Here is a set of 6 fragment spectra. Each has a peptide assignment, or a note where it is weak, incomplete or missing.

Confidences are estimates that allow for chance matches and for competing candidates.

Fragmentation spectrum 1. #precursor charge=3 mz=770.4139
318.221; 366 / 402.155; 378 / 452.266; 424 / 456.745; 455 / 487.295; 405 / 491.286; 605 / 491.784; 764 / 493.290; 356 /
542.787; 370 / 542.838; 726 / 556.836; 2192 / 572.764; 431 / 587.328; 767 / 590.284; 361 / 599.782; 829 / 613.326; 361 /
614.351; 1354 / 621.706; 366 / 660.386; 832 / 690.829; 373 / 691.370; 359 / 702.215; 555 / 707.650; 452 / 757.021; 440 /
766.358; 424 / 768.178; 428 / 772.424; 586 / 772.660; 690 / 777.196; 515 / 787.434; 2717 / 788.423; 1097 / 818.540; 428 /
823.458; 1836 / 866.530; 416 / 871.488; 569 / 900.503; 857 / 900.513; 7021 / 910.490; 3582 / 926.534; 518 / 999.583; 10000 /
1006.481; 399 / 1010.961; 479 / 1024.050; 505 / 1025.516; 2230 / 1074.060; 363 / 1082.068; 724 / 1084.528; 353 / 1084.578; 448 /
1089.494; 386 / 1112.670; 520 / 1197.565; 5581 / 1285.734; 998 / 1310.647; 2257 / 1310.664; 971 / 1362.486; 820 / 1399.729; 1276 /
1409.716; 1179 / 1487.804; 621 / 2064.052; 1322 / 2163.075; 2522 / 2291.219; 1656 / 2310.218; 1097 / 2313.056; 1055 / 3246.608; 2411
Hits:
  KSGNSVTLLVLDGDSYEK[+86.0368]AVK - 0.50
  KSGNSVTLLVLDGDSYEKAVK[+86.0368] - 0.40
The doubt is over which residue is modified.
Identified fragments for the first candidate: 999.583: b10; 900.513: b9; 1197.565: y10; 910.490: y7; 787.434: b8; 1310.647: y11; 1025.516: y8; 556.836: b11^2; 823.458: y6; 614.351: b12^2; 2064.052: b19; 1399.729: b14; 1409.716: y12; 660.386: y5; 491.784: b10-17^2; 1082.068: b20^2; 491.286: b10-18^2; 1112.670: b11; 590.284: y10-18^2; 691.370: b14-18^2

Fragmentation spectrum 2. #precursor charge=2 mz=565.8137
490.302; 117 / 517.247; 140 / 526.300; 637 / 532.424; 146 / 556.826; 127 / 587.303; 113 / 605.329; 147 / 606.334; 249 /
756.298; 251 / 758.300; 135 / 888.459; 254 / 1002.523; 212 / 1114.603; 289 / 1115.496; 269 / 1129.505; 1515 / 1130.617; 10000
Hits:
  KFK[+86.0368]DPNAPK - 0.20
  K[+86.0368]FKDPNAPK - 0.20
The doubt is over which residue is modified.
Identified fragments for the first candidate: 1130.617: precursor; 526.300: y5; 1002.523: y8; 605.329: b4; 490.302: b3

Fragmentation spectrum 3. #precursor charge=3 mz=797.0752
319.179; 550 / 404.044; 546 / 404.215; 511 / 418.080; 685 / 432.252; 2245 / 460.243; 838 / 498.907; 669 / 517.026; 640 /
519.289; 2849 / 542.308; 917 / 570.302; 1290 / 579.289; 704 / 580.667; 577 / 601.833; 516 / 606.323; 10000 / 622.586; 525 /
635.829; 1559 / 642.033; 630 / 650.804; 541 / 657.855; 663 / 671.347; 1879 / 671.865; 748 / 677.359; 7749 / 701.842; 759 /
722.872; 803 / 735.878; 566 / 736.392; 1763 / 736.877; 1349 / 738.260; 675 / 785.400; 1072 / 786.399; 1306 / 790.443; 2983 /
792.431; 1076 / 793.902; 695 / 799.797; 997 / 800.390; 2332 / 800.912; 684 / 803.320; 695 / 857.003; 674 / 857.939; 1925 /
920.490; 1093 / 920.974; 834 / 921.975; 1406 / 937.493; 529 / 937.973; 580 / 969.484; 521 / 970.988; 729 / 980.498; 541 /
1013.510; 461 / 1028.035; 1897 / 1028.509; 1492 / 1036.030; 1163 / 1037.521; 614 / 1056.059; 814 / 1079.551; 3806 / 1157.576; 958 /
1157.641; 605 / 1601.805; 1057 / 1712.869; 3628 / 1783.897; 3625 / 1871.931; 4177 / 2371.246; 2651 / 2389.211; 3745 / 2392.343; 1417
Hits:
  K[+86.0368]QADLEKEELAEELASSLSGR - 0.45
  KQADLEK[+86.0368]EELAEELASSLSGR - 0.15
The doubt is over which residue is modified.
Identified fragments for the first candidate: 606.323: y6; 677.359: y7; 1079.551: b19^2; 2389.211: precursor; 1712.869: b14; 1783.897: b15; 790.443: y8; 519.289: y5; 800.390: b13^2; 432.252: y4; 671.347: b11^2; 635.829: b10^2; 1028.509: b8; 921.975: y17-18^2; 736.877: y14-18^2; 1036.030: b18^2; 1601.805: y15-17; 1157.576: b9; 460.243: y9^2; 970.988: b17-17^2; 579.289: b9^2; 800.912: y15-18^2; 735.878: b12^2

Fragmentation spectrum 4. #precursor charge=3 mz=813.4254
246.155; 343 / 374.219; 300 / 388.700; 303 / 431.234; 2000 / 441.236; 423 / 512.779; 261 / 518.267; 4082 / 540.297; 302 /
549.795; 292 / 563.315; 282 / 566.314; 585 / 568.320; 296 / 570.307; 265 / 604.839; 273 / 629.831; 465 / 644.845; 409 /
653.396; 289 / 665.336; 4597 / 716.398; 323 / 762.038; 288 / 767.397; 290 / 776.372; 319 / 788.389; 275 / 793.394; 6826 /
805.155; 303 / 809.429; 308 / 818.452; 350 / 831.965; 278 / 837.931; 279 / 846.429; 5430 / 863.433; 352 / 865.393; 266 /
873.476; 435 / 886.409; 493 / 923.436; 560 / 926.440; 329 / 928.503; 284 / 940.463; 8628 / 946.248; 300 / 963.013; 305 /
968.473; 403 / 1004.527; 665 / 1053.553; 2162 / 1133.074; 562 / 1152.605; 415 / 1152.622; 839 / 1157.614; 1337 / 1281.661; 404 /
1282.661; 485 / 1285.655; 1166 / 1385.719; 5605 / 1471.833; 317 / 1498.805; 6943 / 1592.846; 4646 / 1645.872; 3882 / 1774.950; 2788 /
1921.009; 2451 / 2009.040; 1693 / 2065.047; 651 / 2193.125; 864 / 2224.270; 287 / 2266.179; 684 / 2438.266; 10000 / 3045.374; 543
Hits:
  AVRPYAGMPK[+86.0368]EVLFQFSGQAR - 0.90
Formula: C111H172N30O30S; Residues the ladder does not order: A1-M8, P9-K10, A20-R21
Identified fragments: 2438.266: precursor; 940.463: y8; 1498.805: b13; 793.394: y7; 1385.719: b12; 846.429: b8; 1592.846: y13; 665.336: y6; 518.267: y5; 1645.872: b14; 1921.009: b16; 1053.553: y9; 431.234: y4; 1157.614: b10; 2193.125: b19; 1152.622: y10; 1004.527: b17^2; 2065.047: b18; 923.436: y8-17; 1282.661: y11 13C; 441.236: int PK[+86.0368]E; 1281.661: y11; 246.155: y2; 926.440: b9-17; 776.372: y7-17; 374.219: y3; 570.307: b5-17

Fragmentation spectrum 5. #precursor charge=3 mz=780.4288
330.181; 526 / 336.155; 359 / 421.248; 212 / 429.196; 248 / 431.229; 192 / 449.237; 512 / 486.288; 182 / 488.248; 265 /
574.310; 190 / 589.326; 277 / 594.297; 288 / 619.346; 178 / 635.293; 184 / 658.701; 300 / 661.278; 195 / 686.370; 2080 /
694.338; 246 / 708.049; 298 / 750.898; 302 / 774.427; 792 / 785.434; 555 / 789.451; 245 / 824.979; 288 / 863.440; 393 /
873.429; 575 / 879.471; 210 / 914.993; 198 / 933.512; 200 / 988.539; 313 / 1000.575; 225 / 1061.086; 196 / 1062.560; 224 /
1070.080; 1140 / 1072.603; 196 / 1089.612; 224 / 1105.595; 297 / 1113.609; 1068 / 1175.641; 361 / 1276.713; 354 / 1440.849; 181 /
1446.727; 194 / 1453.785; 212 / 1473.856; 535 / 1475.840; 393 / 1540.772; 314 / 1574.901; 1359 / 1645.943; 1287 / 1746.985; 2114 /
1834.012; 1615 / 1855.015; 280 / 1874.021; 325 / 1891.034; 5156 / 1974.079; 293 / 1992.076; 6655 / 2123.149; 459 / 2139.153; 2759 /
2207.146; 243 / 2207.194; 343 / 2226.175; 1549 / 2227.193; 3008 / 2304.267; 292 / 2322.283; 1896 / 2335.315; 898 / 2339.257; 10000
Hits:
  ISFTGSTATGK[+86.0368]ILLHHAANSVK - 0.70
Identified fragments: 2339.257: precursor; 1992.076: y19; 1891.034: y18; 2227.193: y21 13C; 2139.153: y20; 1746.985: y16; 1834.012: y17; 2226.175: y21; 1574.901: y14; 1645.943: y15; 1070.080: y20^2; 1113.609: y21^2; 774.427: precursor-18^3; 1473.856: y13; 330.181: b3-18; 449.237: b4; 863.440: y8; 336.155: int SFT; 1874.021: y18-17; 1974.079: y19-18; 589.326: y6; 488.248: b5-18; 694.338: b7; 1089.612: y10; 1072.603: y10-17; 1061.086: y20-18^2; 431.229: b4-18; 486.288: int TGK[+86.0368]I

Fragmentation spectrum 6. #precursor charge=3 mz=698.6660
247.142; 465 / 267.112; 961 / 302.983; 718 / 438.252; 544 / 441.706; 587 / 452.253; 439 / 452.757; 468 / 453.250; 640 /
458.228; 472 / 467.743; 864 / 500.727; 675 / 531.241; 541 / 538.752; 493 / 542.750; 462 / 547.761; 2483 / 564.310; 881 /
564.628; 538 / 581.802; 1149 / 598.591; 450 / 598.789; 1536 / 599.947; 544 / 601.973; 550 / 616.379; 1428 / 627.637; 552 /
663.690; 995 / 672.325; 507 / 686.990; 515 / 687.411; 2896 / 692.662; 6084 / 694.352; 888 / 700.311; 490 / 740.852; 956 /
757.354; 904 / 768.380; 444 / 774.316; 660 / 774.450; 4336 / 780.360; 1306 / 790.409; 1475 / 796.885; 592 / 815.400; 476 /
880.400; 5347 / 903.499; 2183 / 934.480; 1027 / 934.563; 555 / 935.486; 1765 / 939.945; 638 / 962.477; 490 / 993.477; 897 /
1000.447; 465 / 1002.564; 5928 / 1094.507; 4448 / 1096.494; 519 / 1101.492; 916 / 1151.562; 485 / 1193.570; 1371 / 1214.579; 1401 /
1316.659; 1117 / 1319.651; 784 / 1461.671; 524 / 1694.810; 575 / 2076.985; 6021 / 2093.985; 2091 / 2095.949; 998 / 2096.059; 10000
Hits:
  EHFEK[+86.0368]WGTLTDC[+57.0215]VVMR - 0.40
Identified fragments: 692.662: precursor-18^3; 880.400: y7; 547.761: y9^2; 598.789: b9-18^2; 1214.579: b9; 267.112: b2; 1101.492: b8; 757.354: b5; 993.477: y8; 500.727: b7^2; 1151.562: y10; 1000.447: b7

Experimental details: The biological material was derived from Mus musculus. Enzyme: trypsin. Recorded on timsTOF Pro. Fragment m/z values are singly charged equivalents where a charge could be assigned, and as recorded otherwise.